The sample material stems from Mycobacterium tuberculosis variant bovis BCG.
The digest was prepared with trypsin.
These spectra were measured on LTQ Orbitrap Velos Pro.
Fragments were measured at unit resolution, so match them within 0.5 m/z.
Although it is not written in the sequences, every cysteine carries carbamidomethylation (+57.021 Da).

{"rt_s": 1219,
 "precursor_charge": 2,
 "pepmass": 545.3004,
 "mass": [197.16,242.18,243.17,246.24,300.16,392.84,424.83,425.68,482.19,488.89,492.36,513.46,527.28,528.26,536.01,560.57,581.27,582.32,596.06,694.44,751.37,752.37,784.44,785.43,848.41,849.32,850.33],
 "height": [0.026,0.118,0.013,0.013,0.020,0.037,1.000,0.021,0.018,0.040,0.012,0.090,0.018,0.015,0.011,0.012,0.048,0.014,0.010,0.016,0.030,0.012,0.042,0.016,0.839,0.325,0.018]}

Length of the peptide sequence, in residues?
9 residues long.

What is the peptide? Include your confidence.
LKPGIVM(ox)CR
Certainty: 99%

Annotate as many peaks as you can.
424.83 (y7++), 848.41 (y7), 849.32 (y7 isotope), 242.18 (b2), 581.27 (y4), 488.89 (y8++), 751.37 (y6), 482.19 (y3), 582.32 (y4 isotope), 752.37 (y6 isotope)